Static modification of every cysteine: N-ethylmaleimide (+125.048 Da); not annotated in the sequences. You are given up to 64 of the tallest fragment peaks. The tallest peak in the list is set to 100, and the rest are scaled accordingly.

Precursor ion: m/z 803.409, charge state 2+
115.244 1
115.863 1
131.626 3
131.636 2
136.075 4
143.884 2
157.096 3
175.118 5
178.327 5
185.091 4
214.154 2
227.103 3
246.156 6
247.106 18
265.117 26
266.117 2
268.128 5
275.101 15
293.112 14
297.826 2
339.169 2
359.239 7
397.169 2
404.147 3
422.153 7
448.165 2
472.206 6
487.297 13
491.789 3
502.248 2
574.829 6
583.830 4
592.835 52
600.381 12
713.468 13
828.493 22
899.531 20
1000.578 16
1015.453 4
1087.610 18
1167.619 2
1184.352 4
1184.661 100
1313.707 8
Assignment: EYEPSTADLLQLAR (prob. 0.99)
Calculated monoisotopic mass: 1604.8046 Da
Explained intensity: 85%
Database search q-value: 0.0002
Source protein: polynucleotide adenylyltransferase (FGENESH: predicted gene_10.208, A0A0K3CM36)
Residues: 479-492
Species: Rhodotorula toruloides
Observed mass: 1604.803 Da
Residues the ladder does not order: E1-Y2
Peak assignments:
115.244 1 n/a
115.863 1 n/a
131.626 3 n/a
131.636 2 n/a
136.075 4 imm(Y)
143.884 2 n/a
157.096 3 int PS-CO
175.118 5 y1
178.327 5 n/a
185.091 4 int PS
214.154 2 n/a
227.103 3 int EP
246.156 6 y2
247.106 18 n/a
265.117 26 a2
266.117 2 n/a
268.128 5 n/a
275.101 15 b2-H2O
293.112 14 b2
297.826 2 n/a
339.169 2 n/a
359.239 7 y3
397.169 2 n/a
404.147 3 b3-H2O
422.153 7 b3
448.165 2 n/a
472.206 6 int PSTAD
487.297 13 y4
491.789 3 y9-H2O 2+
502.248 2 n/a
574.829 6 n/a
583.830 4 y11-H2O 2+
592.835 52 y11 2+
600.381 12 y5
713.468 13 y6
828.493 22 y7
899.531 20 y8
1000.578 16 y9
1015.453 4 n/a
1087.610 18 y10
1167.619 2 n/a
1184.352 4 n/a
1184.661 100 y11
1313.707 8 y12

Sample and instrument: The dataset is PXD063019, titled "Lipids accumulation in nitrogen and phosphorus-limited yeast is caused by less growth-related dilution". Species listed for the study: Yarrowia lipolytica and Rhodotorula toruloides. Experimental condition: strain: IFO0880; material: cells; method: label-free data-dependent acquisition, Orbitrap Fusion Lumos. Cleavage enzyme: trypsin. Tandem mass spectra were obtained by HCD.